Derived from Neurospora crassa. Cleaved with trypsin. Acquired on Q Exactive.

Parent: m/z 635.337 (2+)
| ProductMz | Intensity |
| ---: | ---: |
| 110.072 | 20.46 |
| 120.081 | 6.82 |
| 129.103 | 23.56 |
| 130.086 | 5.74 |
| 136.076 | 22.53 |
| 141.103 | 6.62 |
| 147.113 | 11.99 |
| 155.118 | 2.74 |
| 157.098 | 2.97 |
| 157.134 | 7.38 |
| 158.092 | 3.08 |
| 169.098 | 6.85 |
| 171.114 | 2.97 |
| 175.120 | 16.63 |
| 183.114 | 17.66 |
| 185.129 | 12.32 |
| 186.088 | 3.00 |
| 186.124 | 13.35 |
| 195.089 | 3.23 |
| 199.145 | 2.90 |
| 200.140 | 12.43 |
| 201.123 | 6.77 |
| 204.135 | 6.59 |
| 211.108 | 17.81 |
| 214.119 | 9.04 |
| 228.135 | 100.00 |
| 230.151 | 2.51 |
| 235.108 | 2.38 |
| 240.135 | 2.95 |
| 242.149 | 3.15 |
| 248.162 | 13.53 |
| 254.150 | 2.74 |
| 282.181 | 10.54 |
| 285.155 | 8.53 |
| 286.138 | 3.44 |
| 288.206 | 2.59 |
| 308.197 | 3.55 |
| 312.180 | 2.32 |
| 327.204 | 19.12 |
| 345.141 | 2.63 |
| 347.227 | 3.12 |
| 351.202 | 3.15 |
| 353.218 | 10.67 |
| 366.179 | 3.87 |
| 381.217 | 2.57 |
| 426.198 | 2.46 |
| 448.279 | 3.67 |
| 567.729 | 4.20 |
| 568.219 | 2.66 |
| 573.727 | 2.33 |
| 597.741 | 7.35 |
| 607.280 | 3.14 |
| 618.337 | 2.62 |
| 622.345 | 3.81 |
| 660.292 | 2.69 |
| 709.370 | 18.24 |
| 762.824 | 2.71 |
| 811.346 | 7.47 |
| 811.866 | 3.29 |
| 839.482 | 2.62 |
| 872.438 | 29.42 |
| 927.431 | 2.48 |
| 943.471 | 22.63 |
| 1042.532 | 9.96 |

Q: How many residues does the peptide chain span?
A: Peptide length = 12 residues.

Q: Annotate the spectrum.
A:
  147.113 y1
  248.162 y2
  347.227 y3
  448.279 y4
  622.345 y6
  709.370 y7
  872.438 y8
  943.471 y9
  1042.532 y10
  228.135 b2
  327.204 b3
  129.103 y1-H2O
  130.086 y1-NH3
  230.151 y2-H2O
  211.108 b2-NH3
  381.217 b4-NH3
  200.140 a2
  171.114 internal VA
  183.114 internal TV-H2O
  186.124 internal NV-CO
  201.123 internal TV
  214.119 internal NV
  235.108 internal AY
  285.155 internal NVA
  136.076 imm. Y

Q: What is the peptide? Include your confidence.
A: LNVAYSSSTVTK
Confidence in the match: 0.99
Alternative assignments: nothing close

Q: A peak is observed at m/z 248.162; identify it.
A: The peak at m/z 248.162 is y2: the last 2 residues (TK), charge 1+.

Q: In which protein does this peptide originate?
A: P-type Na(+) transporter (ena-1, Q1K506), residues 214 to 225.

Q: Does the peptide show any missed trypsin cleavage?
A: Count: 0.

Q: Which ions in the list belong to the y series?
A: y1, y2, y3, y4, y6, y7, y8, y9 and y10.